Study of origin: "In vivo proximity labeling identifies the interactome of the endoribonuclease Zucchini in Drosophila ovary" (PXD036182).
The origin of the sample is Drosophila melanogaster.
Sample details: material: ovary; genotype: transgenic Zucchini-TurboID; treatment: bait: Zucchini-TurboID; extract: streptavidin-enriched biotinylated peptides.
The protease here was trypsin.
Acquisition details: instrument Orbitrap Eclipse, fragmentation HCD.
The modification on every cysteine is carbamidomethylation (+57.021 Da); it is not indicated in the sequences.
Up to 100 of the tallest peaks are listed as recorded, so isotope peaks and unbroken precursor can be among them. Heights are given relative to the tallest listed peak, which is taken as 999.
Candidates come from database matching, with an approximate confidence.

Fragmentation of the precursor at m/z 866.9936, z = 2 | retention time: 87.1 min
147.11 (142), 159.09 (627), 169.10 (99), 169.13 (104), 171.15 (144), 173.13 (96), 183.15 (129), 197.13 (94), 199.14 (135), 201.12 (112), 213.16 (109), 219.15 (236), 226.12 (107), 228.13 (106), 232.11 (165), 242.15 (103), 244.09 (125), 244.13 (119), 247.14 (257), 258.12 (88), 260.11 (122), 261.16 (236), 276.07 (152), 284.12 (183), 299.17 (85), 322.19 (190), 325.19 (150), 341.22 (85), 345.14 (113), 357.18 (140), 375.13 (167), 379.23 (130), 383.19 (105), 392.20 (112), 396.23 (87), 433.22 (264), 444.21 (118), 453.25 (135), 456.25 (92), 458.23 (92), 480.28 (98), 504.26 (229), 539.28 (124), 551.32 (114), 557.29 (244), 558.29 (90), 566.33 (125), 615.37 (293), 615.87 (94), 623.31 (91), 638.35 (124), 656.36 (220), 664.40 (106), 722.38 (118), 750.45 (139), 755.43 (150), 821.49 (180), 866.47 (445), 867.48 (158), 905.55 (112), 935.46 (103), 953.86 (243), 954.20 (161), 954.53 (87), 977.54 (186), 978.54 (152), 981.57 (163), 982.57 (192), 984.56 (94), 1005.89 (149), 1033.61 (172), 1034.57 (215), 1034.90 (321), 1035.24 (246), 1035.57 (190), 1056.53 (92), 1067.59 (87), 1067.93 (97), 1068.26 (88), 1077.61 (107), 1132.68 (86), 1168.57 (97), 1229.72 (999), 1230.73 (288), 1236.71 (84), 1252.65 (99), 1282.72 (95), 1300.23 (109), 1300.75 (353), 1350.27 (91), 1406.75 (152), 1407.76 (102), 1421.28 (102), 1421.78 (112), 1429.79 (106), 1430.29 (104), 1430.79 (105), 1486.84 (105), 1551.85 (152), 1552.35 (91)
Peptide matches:
#1 FVWAPVQQLLAAYVK (99%)
Mods: none | Calculated monoisotopic mass: 1731.9712 Da | Intensity explained: 32% | Backbone bonds with an ion: 10 of 14 | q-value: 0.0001 | Protein: Uncharacterized protein (Dmel\CG4554, Q9W246) | Observed mass: 1731.973 Da | Stretches of unproven order: F1-V2, Q8-L9, A12-V14
Peak assignments: 147.11 y1+ +K, 480.28 y4+ +AYV, 551.32 y5+ +A, 664.40 y6+ +L, 905.55 y8+ +QL, 1033.61 y9+ +Q, 1132.68 y10+ +V, 1229.72 y11+ +P, 615.37 y11++, 1300.75 y12+ +A, 1486.84 y13+ +W, 247.14 b2+ +FV, 433.22 b3+ +W, 504.26 b4+ +A, 219.15 a2+, 325.19 int. PVQ, 396.23 int. APVQ, 453.25 int. PVQQ, 566.33 int. PVQQL, 159.09 immonium W, 615.87 y11++ iso1, 1230.73 y11+ iso1